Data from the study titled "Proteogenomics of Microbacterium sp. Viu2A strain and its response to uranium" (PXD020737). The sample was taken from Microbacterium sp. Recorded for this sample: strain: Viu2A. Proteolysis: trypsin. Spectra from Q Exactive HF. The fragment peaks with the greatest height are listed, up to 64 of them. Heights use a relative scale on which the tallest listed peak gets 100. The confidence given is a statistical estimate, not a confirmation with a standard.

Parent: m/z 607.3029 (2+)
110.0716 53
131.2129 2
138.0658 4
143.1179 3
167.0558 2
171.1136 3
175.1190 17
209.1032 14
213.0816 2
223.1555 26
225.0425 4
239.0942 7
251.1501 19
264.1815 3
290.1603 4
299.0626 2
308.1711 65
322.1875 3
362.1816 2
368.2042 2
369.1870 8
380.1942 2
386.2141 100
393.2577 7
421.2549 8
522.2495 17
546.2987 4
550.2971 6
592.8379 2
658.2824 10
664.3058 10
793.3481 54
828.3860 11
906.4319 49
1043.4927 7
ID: VAHIEYDPNR
Est. probability: 0.99
Modifications: none
Monoisotopic mass: 1212.5887 Da
Precursor mass error: +2.1 ppm
Bonds covered: 6 of 9
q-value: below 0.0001
Observed mass: 1212.591 Da
Residues whose order the peaks leave open: V1-A2, Y6-D7, P8-N9
Peaks accounted for: 110.0716 = imm(H), 143.1179 = a2, 171.1136 = b2, 175.1190 = y1, 209.1032 = internal AH, 223.1555 = internal HI-CO, 251.1501 = internal HI, 290.1603 = b3-H2O, 308.1711 = b3, 322.1875 = internal AHI, 362.1816 = internal HIE-H2O, 368.2042 = y3-H2O, 369.1870 = y3-NH3, 380.1942 = internal HIE, 386.2141 = y3, 393.2577 = a4, 421.2549 = b4, 522.2495 = y8^2, 550.2971 = b5, 664.3058 = y5, 793.3481 = y6, 828.3860 = b7, 906.4319 = y7, 1043.4927 = y8